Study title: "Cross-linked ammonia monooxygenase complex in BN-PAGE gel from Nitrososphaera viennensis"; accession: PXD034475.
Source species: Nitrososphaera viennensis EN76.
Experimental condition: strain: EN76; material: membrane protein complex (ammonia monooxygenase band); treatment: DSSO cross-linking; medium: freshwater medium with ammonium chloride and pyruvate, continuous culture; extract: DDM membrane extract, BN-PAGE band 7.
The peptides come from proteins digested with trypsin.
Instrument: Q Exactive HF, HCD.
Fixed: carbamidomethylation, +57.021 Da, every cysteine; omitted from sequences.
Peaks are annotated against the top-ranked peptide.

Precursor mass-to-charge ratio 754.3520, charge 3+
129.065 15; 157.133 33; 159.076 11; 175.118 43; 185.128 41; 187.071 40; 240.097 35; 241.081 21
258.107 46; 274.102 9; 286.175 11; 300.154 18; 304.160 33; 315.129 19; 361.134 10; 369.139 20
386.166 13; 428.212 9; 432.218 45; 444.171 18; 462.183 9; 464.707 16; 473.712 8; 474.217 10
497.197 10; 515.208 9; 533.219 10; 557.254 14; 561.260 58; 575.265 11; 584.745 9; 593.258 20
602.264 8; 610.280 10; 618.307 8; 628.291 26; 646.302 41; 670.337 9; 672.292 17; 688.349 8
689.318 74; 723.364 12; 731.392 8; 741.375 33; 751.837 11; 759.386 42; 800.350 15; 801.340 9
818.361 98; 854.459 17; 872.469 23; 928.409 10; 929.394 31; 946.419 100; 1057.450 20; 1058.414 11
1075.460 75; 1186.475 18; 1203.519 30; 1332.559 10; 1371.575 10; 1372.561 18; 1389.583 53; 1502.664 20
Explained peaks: y1 at 175.118; y2 at 304.160; y3 at 432.218; y4 at 561.260; y5 at 689.318; y6 at 818.361; y7 at 946.419; y7^2 at 473.712; y8 at 1075.460; y9 at 1203.519; y9^2 at 602.264; y10 at 1332.559; y11 at 1389.583; y12 at 1502.664; y12^2 at 751.837; b2 at 185.128; b3 at 286.175; b7 at 646.302; b8 at 759.386; b9 at 872.469; y5-NH3 at 672.292; y6-H2O at 800.350; y6-NH3 at 801.340; y7-H2O at 928.409; y7-NH3 at 929.394; y7-H2O^2 at 464.707; y8-H2O at 1057.450; y9-H2O^2 at 593.258; y11-H2O at 1371.575; y11-NH3 at 1372.561; b7-H2O at 628.291; b8-H2O at 741.375; b9-H2O at 854.459; a2 at 157.133; a7 at 618.307; a8 at 731.392; internal-GE-CO at 159.076; internal-GE at 187.071; internal-EQ-H2O at 240.097; internal-EQ at 258.107; internal-SGE at 274.102; internal-GEI at 300.154; internal-GEQ at 315.129; internal-SSGE at 361.134; internal-QEQ at 386.166; internal-LGEQ at 428.212; internal-GEQE at 444.171; internal-EQEQ at 515.208
Best hit: IATSSGEILGEQEQEQEQER (secure, 99%)
Calculated mass: 2260.0455 Da
Error: -5.0 ppm
Bond coverage: 15 of 19
Protein match: Uncharacterized protein (NVIE_1898, A0A060HSG7)
Location: 174-193
Measured neutral mass: 2260.034 Da